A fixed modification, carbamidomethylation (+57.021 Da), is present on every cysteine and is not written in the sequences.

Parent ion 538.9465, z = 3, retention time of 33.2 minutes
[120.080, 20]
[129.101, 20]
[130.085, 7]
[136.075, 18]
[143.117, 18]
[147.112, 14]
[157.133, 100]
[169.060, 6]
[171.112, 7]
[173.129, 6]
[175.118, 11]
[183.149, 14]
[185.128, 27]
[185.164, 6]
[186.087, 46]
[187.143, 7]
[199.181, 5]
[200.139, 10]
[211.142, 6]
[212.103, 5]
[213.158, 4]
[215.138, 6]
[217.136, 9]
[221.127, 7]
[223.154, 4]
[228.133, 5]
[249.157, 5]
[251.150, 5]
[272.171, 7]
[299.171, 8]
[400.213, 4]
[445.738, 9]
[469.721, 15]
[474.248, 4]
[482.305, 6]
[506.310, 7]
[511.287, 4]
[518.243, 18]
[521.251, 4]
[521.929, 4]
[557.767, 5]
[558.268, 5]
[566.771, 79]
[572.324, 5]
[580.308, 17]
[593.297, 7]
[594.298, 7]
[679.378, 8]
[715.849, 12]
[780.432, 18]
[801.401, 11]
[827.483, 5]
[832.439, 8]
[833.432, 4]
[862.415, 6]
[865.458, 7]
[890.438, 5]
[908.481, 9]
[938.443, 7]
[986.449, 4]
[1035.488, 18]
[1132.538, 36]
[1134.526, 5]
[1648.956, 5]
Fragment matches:
  147.112 y1
  938.443 y7
  469.721 y7++
  1035.488 y8
  518.243 y8++
  1132.538 y9
  566.771 y9++
  715.849 y12++
  185.128 b2
  129.101 y1-H2O
  130.085 y1-NH3
  557.767 y9-H2O++
  157.133 a2
  183.149 internal IP-CO
  186.087 internal AN
  200.139 internal NI-CO
  211.142 internal IP
  228.133 internal NI
  299.171 internal IAN
  120.080 imm. F
  136.075 imm. Y
  558.268 y9-H2O++ iso1
Possible peptides:
1. AIANIPPHSYFQEK (prob. 90%)
Elemental formula: C75H111N19O21
Calculated mass: 1613.8202 Da
Share of listed intensity explained: 63%
Backbone bonds with an ion: 5 of 13
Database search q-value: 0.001
Source protein: Pre-mRNA-splicing factor Syf1/CRNKL1-like C-terminal HAT-repeats domain-containing protein (syf-3, A9D4S6)
Location: 363-376
Neutral mass: 1613.818 Da
Residues whose order the peaks leave open: A1-I2, A3-I5, H8-E13

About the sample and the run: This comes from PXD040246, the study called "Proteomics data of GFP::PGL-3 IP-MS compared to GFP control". Sample: Caenorhabditis elegans. Recorded for this sample: material: embryos; treatment: heat stress (26 °C); extract: GFP-Trap immunoprecipitation. Proteolysis was carried out with trypsin. The fragmentation method was HCD, and the measurements were made on Orbitrap Exploris 480.